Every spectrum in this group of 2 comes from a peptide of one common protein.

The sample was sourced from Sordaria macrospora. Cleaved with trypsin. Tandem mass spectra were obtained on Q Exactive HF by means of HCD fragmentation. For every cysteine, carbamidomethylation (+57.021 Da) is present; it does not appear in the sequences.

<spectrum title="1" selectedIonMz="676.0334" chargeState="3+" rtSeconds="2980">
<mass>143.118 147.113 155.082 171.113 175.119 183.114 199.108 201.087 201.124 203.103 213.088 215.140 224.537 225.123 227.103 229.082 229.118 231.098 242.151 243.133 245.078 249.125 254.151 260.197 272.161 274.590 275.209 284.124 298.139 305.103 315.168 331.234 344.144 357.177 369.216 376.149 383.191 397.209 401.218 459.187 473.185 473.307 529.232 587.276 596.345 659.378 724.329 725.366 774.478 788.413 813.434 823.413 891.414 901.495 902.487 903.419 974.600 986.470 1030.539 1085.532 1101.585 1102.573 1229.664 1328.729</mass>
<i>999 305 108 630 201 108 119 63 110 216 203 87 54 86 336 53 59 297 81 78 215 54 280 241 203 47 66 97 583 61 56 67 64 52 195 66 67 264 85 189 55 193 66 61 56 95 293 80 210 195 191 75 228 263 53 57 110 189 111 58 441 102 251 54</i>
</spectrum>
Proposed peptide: AVTEPEAVKAELEAN[+0.9840]AAAIK [near certain]
Fragment ions: 143.118 [a2], 147.113 [y1], 171.113 [b2], 183.114 [VT-H2O internal], 199.108 [EP-CO internal], 201.087 [EA internal], 201.124 [VT internal], 203.103 [TE-CO internal], 213.088 [TE-H2O internal], 215.140 [EL-CO internal], 225.123 [EL-H2O internal], 227.103 [EP internal], 231.098 [TE internal], 243.133 [EL internal], 254.151 [b3-H2O], 260.197 [y2], 272.161 [b3], 298.139 [PEA internal], 331.234 [y3], 383.191 [b4-H2O], 397.209 [PEAV internal], 473.307 [y5], 659.378 [y7], 788.413 [y8], 813.434 [y16++], 901.495 [y9], 1030.539 [y10], 1101.585 [y11], 1229.664 [y12], 1328.729 [y13]

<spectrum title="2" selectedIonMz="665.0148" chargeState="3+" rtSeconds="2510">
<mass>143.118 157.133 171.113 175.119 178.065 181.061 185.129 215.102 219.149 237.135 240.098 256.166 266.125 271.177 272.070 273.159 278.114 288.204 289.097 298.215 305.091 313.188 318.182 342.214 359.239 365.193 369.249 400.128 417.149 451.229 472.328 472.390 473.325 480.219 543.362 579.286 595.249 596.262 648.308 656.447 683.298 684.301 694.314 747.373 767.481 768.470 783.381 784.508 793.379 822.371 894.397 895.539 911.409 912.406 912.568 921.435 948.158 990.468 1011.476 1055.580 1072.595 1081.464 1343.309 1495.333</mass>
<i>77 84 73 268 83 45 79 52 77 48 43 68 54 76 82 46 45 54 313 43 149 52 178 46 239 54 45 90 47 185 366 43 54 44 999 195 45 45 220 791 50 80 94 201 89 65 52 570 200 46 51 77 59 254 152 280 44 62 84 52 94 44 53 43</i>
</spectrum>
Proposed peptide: VDVHQS[+27.9949]VQCQQLALALR [very likely]
Fragment ions: 157.133 [LA-CO internal], 175.119 [y1], 185.129 [LA internal], 215.102 [b2], 237.135 [VH internal], 256.166 [ALA internal], 266.125 [HQ internal], 271.177 [y2-NH3], 288.204 [y2], 289.097 [QC internal], 298.215 [LAL internal], 313.188 [QLA internal], 342.214 [y3-NH3], 359.239 [y3], 365.193 [VHQ internal], 369.249 [LALA internal], 451.229 [b4], 472.328 [y4], 480.219 [DVHQ internal], 543.362 [y5], 579.286 [b5], 596.262 [b10-H2O++], 656.447 [y6], 694.314 [b6], 767.481 [y7-NH3], 784.508 [y7], 793.379 [b7], 895.539 [y8-NH3], 912.568 [y8], 921.435 [b8], 1055.580 [y9-NH3], 1072.595 [y9], 1081.464 [b9]

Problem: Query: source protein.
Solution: 5-methyltetrahydropteroyltriglutamate--homocysteine S-methyltransferase (SMACR_05345, A0A8S8ZWH3).

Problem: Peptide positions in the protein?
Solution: AVTEPEAVKAELEANAAAIK (370-389), VDVHQSVQCQQLALALR (576-592).

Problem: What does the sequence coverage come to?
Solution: 37 of 769 residues covered (5%).